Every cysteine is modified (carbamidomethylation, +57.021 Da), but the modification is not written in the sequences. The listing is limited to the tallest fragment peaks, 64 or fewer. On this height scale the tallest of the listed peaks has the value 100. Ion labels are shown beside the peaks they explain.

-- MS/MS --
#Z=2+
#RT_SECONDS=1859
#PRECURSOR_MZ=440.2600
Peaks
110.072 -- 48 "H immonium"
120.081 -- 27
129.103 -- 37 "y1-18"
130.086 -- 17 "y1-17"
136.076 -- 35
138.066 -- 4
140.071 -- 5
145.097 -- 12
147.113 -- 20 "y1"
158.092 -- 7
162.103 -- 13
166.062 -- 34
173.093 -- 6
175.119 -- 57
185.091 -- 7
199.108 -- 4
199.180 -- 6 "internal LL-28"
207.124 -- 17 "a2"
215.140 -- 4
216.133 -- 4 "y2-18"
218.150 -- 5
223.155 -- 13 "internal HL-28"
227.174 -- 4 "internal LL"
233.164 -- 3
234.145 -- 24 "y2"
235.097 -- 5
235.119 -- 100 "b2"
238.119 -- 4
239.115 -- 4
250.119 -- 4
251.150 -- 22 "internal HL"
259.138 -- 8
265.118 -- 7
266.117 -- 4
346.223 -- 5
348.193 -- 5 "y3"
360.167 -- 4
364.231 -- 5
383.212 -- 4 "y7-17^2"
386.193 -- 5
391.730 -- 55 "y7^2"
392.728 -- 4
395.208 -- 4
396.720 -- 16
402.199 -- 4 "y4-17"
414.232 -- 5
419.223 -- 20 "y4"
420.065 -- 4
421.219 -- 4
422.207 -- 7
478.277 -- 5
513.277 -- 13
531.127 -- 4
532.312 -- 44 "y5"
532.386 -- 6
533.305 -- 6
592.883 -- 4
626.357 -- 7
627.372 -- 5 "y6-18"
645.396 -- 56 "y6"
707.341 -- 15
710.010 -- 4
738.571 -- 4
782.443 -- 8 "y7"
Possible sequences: {"PHLLANSK": "90%"}
Molecular formula: C39H66N12O11
Precursor error: +9.1 ppm
Backbone bonds with an ion: 7 of 7
From protein: Adenosine deaminase (ADA, P00813)
Measured neutral mass: 878.505 Da
Order taken from the database: none

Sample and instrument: Species of origin: Homo sapiens. Fragmentation = HCD.